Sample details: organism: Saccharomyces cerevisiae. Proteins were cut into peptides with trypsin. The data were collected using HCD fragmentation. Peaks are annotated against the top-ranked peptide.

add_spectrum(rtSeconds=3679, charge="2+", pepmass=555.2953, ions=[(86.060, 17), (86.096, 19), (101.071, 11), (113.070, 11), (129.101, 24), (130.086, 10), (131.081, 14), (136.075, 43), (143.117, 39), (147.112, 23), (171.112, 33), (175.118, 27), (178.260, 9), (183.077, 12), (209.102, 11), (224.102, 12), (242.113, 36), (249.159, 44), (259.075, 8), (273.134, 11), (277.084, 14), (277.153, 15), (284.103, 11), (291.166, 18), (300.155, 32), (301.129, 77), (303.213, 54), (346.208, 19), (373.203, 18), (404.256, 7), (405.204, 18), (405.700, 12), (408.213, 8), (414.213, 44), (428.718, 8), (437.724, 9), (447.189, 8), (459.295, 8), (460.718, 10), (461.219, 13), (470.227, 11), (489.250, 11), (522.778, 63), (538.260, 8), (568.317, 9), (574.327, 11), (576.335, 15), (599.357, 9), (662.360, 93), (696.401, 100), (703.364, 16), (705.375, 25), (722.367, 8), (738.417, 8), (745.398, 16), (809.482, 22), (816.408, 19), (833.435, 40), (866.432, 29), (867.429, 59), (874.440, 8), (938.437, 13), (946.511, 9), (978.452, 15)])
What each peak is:
147.112 y1 +K
291.166 y3 +SG
404.256 y4 +I
576.335 y6 +TA
705.375 y7 +E
833.435 y8 +Q
946.511 y9 +L
277.153 b2 +YL
129.101 y1-H2O
130.086 y1-NH3
816.408 y8-NH3
408.213 y8-H2O++
249.159 a2
86.096 imm L/I
101.071 imm Q
136.075 imm Y
Assignment: YLQETAISGK - 99%
Chemical formula: C49H80N12O17
Calculated mass: 1108.5764 Da
Precursor mass error: -0.4 ppm
Intensity explained: 23%
Bond coverage: 7 of 9
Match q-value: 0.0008
Precursor neutral mass: 1108.576 Da
Order taken from the database: T5-A6, S8-G9